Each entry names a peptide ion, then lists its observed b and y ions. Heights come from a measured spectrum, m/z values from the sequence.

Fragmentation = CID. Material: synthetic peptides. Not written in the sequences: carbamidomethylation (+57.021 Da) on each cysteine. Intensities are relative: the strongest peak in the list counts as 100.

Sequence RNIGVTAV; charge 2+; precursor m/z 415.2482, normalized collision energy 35
540.325 : 100 [b5]
356.709 : 95 [b7++]
712.410 : 77 [b7]
290.171 : 59 [y3]
641.373 : 36 [b6]
189.123 : 15 [y2]
384.235 : 5 [b3]
321.190 : 4 [b6++]
446.261 : 2 [y5]
559.345 : 2 [y6]
118.086 : 1 [y1]
271.151 : 1 [b2]
389.239 : 1 [y4]
441.257 : 1 [b4]

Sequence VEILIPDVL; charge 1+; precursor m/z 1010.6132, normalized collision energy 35
879.519 : 100 [b8]
568.370 : 70 [b5]
443.250 : 61 [y4]
455.286 : 32 [b4]
342.202 : 9 [b3]
556.334 : 9 [y5]
669.418 : 6 [y6]
780.450 : 3 [b7]
782.502 : 3 [y7]
665.423 : 1 [b6]

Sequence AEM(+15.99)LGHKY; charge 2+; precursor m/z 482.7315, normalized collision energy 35
382.692 : 100 [y6++]
310.176 : 62 [y2]
504.257 : 60 [y4]
392.195 : 56 [b7++]
617.341 : 54 [y5]
655.287 : 54 [b6]
201.087 : 49 [b2]
447.235 : 49 [y3]
764.376 : 48 [y6]
348.122 : 47 [b3]
783.382 : 29 [b7]
182.081 : 20 [y1]
461.206 : 16 [b4]
518.228 : 7 [b5]
328.147 : 3 [b6++]
309.174 : 2 [y5++]

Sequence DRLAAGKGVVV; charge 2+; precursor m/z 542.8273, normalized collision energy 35
484.288 : 100 [b10++]
485.314 : 96 [y10++]
434.754 : 49 [b9++]
712.410 : 44 [b7]
868.500 : 44 [b9]
527.294 : 43 [b5]
456.257 : 40 [b4]
584.315 : 25 [b6]
385.219 : 21 [b3]
217.155 : 15 [y2]
272.135 : 8 [b2]
356.709 : 8 [b7++]
769.432 : 7 [b8]
813.519 : 7 [y9]
373.245 : 4 [y4]
558.361 : 4 [y6]
629.398 : 4 [y7]
316.223 : 3 [y3]
501.340 : 3 [y5]
700.435 : 3 [y8]
967.568 : 1 [b10]

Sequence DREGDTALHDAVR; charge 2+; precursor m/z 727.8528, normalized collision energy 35
670.339 : 100 [y12++]
882.479 : 48 [y8]
573.226 : 37 [b5]
1110.481 : 28 [b10]
345.224 : 20 [y3]
710.394 : 13 [y6]
458.199 : 9 [b4]
591.263 : 9 [b11++]
995.454 : 7 [b9]
1280.587 : 5 [b12]
555.744 : 4 [b10++]
597.310 : 4 [y5]
640.797 : 4 [b12++]
858.395 : 4 [b8]
1054.528 : 4 [y10]
1183.570 : 4 [y11]
460.251 : 3 [y4]
781.432 : 3 [y7]
498.231 : 2 [b9++]
674.274 : 2 [b6]
272.135 : 1 [b2]
401.178 : 1 [b3]
592.289 : 1 [y11++]
997.506 : 1 [y9]
1181.518 : 1 [b11]

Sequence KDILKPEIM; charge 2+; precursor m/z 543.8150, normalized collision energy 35
958.528 : 100 [y8]
469.289 : 84 [b8++]
489.238 : 84 [y4]
470.297 : 80 [b4]
598.392 : 64 [b5]
843.501 : 47 [y7]
617.333 : 38 [y5]
730.417 : 37 [y6]
824.488 : 31 [b7]
937.572 : 24 [b8]
357.213 : 23 [b3]
244.129 : 22 [b2]
263.142 : 16 [y2]
412.747 : 10 [b7++]
695.445 : 4 [b6]

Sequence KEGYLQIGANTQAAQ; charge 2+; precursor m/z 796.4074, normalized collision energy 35
832.456 : 100 [b7]
723.373 : 74 [b14++]
760.358 : 59 [y8]
719.372 : 45 [b6]
873.442 : 37 [y9]
591.314 : 34 [b5]
960.515 : 27 [b9]
1303.664 : 27 [b12]
1001.501 : 26 [y10]
1374.701 : 22 [b13]
687.854 : 21 [b13++]
1445.738 : 19 [b14]
1074.558 : 14 [b10]
1114.585 : 12 [y11]
478.230 : 11 [b4]
703.337 : 11 [y7]
889.478 : 11 [b8]
1175.605 : 11 [b11]
632.300 : 8 [y6]
652.336 : 6 [b12++]
289.151 : 5 [y3]
518.257 : 5 [y5]
417.209 : 4 [y4]
1334.670 : 4 [y13]
258.145 : 3 [b2]
445.243 : 1 [b8++]

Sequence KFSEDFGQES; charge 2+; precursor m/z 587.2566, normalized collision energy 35
534.735 : 100 [b9++]
939.421 : 40 [b8]
754.341 : 35 [b6]
567.241 : 12 [y5]
607.272 : 12 [b5]
811.310 : 12 [y7]
492.245 : 11 [b4]
420.173 : 10 [y4]
1068.463 : 9 [b9]
470.214 : 8 [b8++]
682.268 : 8 [y6]
235.092 : 7 [y2]
363.203 : 5 [b3]
276.171 : 3 [b2]
898.342 : 3 [y8]

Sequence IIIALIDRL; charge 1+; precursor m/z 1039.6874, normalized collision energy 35
926.603 : 100 [y8]
908.593 : 21 [b8]
411.297 : 16 [b4]
524.381 : 15 [b5]
637.465 : 4 [b6]
700.435 : 3 [y6]
340.259 : 2 [b3]
629.398 : 2 [y5]
516.314 : 1 [y4]
752.492 : 1 [b7]

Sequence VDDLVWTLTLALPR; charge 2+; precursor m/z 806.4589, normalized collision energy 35
385.256 : 100 [y3]
1070.636 : 98 [y9]
1227.662 : 91 [b11]
1340.746 : 65 [b12]
670.425 : 58 [y6]
456.293 : 49 [y4]
272.172 : 43 [y2]
884.556 : 36 [y8]
569.377 : 33 [y5]
542.282 : 26 [b5]
783.509 : 25 [y7]
728.361 : 21 [b6]
942.493 : 21 [b8]
1156.625 : 20 [b10]
443.214 : 16 [b4]
1169.704 : 16 [y10]
1043.541 : 8 [b9]
330.130 : 6 [b3]
829.409 : 4 [b7]
699.411 : 3 [y12++]
1437.799 : 3 [b13]
641.898 : 2 [y11++]
756.925 : 2 [y13++]
535.821 : 1 [y9++]
1282.788 : 1 [y11]

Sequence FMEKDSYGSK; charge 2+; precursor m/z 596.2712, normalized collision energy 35
913.426 : 100 [y8]
523.218 : 50 [b9++]
784.384 : 49 [y7]
656.289 : 43 [y6]
541.262 : 34 [y5]
651.281 : 18 [b5]
279.116 : 15 [b2]
457.217 : 15 [y8++]
1045.430 : 10 [b9]
408.159 : 9 [b3]
291.166 : 7 [y3]
1044.467 : 7 [y9]
454.230 : 6 [y4]
901.376 : 5 [b7]
958.398 : 5 [b8]
536.254 : 3 [b4]
738.313 : 3 [b6]
234.145 : 2 [y2]
392.695 : 2 [y7++]

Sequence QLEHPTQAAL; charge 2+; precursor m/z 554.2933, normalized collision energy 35
488.746 : 100 [b9++]
453.227 : 22 [b8++]
905.448 : 9 [b8]
402.235 : 7 [y4]
706.352 : 7 [b6]
203.139 : 6 [y2]
600.335 : 6 [y6]
834.410 : 4 [b7]
976.485 : 4 [b9]
274.176 : 3 [y3]
490.264 : 3 [y9++]
508.251 : 3 [b4]
866.437 : 3 [y8]
371.193 : 1 [b3]
433.722 : 1 [y8++]
737.394 : 1 [y7]

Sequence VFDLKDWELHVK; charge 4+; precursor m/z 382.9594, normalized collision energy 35
477.254 : 100 [y11+++]
428.231 : 47 [y10+++]
362.171 : 24 [b3]
389.889 : 18 [y9+++]
248.666 : 10 [y4++]
463.740 : 10 [y7++]
527.788 : 7 [y8++]
584.330 : 7 [y9++]
247.144 : 6 [b2]
406.227 : 6 [y6++]
496.324 : 5 [y4]
641.843 : 5 [y10++]
359.692 : 3 [b6++]
209.127 : 2 [y5+++]
246.181 : 2 [y2]
309.496 : 2 [y7+++]
517.253 : 2 [b8++]
625.367 : 2 [y5]
642.325 : 2 [b10++]
147.113 : 1 [y1]
302.179 : 1 [b5++]
352.194 : 1 [y8+++]
461.575 : 1 [b11+++]

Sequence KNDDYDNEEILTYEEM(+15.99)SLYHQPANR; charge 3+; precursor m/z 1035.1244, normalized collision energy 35
457.252 : 100 [y4]
1316.087 : 95 [y21++]
1177.042 : 82 [y19++]
585.310 : 71 [y5]
1488.135 : 71 [y24++]
722.369 : 68 [y6]
885.433 : 63 [y7]
990.978 : 50 [y16++]
1234.555 : 39 [y20++]
751.289 : 37 [b6]
994.375 : 37 [b8]
562.212 : 34 [b9++]
998.517 : 34 [y8]
1324.061 : 34 [b21++]
877.894 : 32 [y14++]
1373.600 : 29 [y22++]
1085.549 : 26 [y9]
1236.501 : 24 [b10]
1055.499 : 21 [y17++]
1349.586 : 21 [b11]
1450.633 : 18 [b12]
433.170 : 16 [b7++]
473.199 : 16 [b4]
934.436 : 16 [y15++]
1120.020 : 16 [y18++]
1123.417 : 16 [b9]
1260.031 : 16 [b20++]
1431.114 : 16 [y23++]
675.296 : 13 [b11++]
543.278 : 11 [y9++]
681.317 : 11 [y11++]
827.370 : 11 [y13++]
1232.584 : 11 [y10]
1361.627 : 11 [y11]
1465.127 : 11 [b24++]
1490.669 : 11 [y12]
360.199 : 8 [y3]
618.754 : 8 [b10++]
745.838 : 8 [y12++]
865.332 : 8 [b7]
936.395 : 8 [b15++]
1053.428 : 8 [b17++]
1613.697 : 8 [b13]
1742.739 : 8 [b14]
361.688 : 5 [y6++]
376.148 : 5 [b6++]
499.762 : 5 [y8++]
636.262 : 5 [b5]
725.820 : 5 [b12++]
1009.912 : 5 [b16++]
1653.733 : 5 [y13]
1754.780 : 5 [y14]
358.172 : 3 [b3]
807.352 : 3 [b13++]
1191.502 : 3 [b19++]
1408.106 : 3 [b23++]